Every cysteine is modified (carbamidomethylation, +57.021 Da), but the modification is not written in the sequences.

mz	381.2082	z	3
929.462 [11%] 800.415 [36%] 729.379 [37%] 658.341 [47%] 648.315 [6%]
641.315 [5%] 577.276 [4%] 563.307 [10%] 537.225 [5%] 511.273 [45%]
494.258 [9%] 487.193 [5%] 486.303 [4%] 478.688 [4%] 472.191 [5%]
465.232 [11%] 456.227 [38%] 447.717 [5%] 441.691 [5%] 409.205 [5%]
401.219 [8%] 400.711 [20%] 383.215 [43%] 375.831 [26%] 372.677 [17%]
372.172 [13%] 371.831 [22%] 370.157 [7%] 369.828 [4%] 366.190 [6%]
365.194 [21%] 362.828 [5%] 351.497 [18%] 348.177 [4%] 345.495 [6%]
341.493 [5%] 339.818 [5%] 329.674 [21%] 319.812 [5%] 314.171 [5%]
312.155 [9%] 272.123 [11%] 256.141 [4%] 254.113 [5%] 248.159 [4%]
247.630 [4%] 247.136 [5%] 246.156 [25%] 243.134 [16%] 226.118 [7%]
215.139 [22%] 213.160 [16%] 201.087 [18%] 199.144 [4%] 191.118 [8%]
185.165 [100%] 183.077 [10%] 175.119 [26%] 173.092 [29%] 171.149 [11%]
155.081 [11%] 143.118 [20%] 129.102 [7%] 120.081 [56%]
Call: VIEAAFQHAR (99%)
Mods: none | Calculated monoisotopic mass: 1140.6040 Da | Precursor error: -1.1 ppm | Backbone bonds with an ion: 8 of 9 | From protein: Cholesteryl ester transfer protein (cetp, A0A8P4K1R6) | Protein positions: 57-66
Annotated peaks: 120.08 [F immonium], 173.09 [int. EA-CO], 175.12 [y1], 183.08 [int. EA-H2O], 185.17 [a2], 201.09 [int. EA], 213.16 [b2], 215.14 [int. IE-CO], 243.13 [int. IE], 246.16 [y2], 247.63 [y4-NH3(2+)], 254.11 [int. EAA-H2O], 256.14 [y4(2+)], 272.12 [int. EAA], 314.17 [int. IEA], 329.67 [y5(2+)], 365.19 [y6(2+)], 366.19 [y3-NH3], 383.22 [y3], 400.71 [y7(2+)], 456.23 [y8-H2O(2+)], 465.23 [y8(2+)], 511.27 [y4], 641.32 [y5-NH3], 658.34 [y5], 729.38 [y6], 800.42 [y7], 929.46 [y8]

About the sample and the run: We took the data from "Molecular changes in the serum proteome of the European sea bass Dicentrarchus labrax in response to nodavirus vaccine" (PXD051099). Organism: Dicentrarchus labrax. Serum proteins run briefly into SDS-PAGE, excised as a single band, trypsin digested; peptides separated by reverse-phase nanoLC (Vanquish Neo) and analysed label-free on an Orbitrap Exploris 480. Sample conditions: material: blood serum. Digestion of the proteins employed trypsin. Data acquired on Orbitrap Exploris 480.